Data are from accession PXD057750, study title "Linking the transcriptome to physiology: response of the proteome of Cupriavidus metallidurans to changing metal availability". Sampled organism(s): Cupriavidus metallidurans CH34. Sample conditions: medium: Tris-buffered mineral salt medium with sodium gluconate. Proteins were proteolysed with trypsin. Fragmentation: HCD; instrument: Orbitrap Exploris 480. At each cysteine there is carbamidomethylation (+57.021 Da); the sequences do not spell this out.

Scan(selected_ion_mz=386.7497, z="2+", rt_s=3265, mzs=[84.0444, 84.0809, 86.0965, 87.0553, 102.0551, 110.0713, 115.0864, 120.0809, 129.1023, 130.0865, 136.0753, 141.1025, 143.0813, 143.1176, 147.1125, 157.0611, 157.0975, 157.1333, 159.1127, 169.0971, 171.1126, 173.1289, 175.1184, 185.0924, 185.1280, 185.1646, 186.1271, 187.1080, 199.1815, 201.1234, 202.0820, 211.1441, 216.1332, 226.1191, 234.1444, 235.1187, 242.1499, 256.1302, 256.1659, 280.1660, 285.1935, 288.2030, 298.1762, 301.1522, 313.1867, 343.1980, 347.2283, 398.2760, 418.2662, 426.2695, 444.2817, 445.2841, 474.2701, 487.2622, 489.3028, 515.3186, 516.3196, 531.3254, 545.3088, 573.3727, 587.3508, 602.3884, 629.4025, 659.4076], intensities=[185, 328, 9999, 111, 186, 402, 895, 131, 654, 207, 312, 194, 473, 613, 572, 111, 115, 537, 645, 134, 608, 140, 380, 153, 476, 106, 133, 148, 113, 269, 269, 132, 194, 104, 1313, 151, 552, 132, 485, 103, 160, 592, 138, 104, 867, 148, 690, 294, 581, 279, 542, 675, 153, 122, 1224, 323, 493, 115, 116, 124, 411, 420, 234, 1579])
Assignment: LGIAALSK
Probability correct: 99%
Chemical formula: C35H65N9O10
Precursor mass error: -0.8 ppm
Intensity explained: 73%
Cleavages seen: 7 of 7
Protein's organism: Cupriavidus metallidurans
Interpreted peaks: 86.0965 is L/I immonium | 659.4076 is y7 | 234.1444 is y2 | 489.3028 is y5 | 115.0864 is int. AA-CO | 313.1867 is int. GIAA | 347.2283 is y3 | 129.1023 is y1-H2O | 143.1176 is a2 | 171.1126 is b2 | 418.2662 is y4 | 147.1125 is y1 | 242.1499 is int. GIA | 157.1333 is int. IA-CO | 256.1659 is int. IAA | 185.1280 is int. IA | 143.0813 is int. AA | 602.3884 is y6 | 84.0809 is K-NH3 immonium | 398.2760 is a5 | 426.2695 is b5 | 201.1234 is y4-NH3++ | 130.0865 is y1-NH3 | 216.1332 is y2-H2O | 343.1980 is int. AALS